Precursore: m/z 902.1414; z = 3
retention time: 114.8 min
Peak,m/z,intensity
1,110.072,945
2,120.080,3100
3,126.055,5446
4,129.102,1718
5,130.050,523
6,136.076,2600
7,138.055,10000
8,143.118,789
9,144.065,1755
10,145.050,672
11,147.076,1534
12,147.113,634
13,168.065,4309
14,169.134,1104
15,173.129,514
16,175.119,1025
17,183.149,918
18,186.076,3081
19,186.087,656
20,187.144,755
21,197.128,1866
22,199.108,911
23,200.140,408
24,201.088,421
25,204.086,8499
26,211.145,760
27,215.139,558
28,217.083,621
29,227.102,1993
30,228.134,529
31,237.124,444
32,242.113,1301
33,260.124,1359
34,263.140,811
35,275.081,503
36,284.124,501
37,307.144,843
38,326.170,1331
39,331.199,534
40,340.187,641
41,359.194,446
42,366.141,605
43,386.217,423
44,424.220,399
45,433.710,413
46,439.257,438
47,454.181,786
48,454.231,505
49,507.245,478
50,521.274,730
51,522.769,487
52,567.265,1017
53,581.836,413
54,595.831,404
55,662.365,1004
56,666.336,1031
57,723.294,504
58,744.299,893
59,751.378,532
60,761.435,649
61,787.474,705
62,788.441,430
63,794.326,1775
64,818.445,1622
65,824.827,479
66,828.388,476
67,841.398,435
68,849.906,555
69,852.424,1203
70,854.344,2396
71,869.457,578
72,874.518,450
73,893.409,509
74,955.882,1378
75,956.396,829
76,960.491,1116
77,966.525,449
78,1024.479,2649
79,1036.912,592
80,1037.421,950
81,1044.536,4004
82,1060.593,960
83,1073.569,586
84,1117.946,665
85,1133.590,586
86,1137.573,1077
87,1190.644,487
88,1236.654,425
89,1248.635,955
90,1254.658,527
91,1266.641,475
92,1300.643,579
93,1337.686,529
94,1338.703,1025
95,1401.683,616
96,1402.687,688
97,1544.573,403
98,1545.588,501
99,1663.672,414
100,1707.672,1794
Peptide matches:
#1 VPEINGQNKPLITYLGDSVVLM(ox)C(cam)K, probability 99%
Chemical formula: C119H198N30O37S2
Error: +1.8 ppm
Explained intensity: 22%
Bond coverage: 14 of 23
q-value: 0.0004
Source protein: Embigin (EMB, A0AAA9SGX1)
Precursor neutral mass: 2703.402 Da
Stretches of unproven order: V1-P2, N5-N8, K9-L11, G16-V19
Fragment annotation:
147.113  y(1) +K
307.144  y(2) +C(cam)
454.181  y(3) +M(ox)
567.265  y(4) +L
666.336  y(5) +V
1024.479  y(9)
1137.573  y(10) +L
1300.643  y(11) +Y
1401.683  y(12) +T
1133.590  y(20)^2+
1254.658  y(22)^2+ +EI
197.128  b(2) +VP
326.170  b(3) +E
439.257  b(4) +I
852.424  b(8)
1190.644  b(11) +KPL
595.831  b(11)^2+
129.102  y(1)-18
788.441  y(7)-64
960.491  y(9)-64
1073.569  y(10)-64
1337.686  y(12)-64
1060.593  b(20)-18^2+
169.134  a(2)
136.076  Imm-Y
1402.687  y(12) M+1

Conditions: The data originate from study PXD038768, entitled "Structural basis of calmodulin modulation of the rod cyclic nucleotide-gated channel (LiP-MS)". The sample was obtained from Bos taurus. Sample details: material: rod outer segment membranes. The sample was digested using trypsin. The peptide ions were fragmented by HCD; the mass spectrometer was Orbitrap Exploris 480.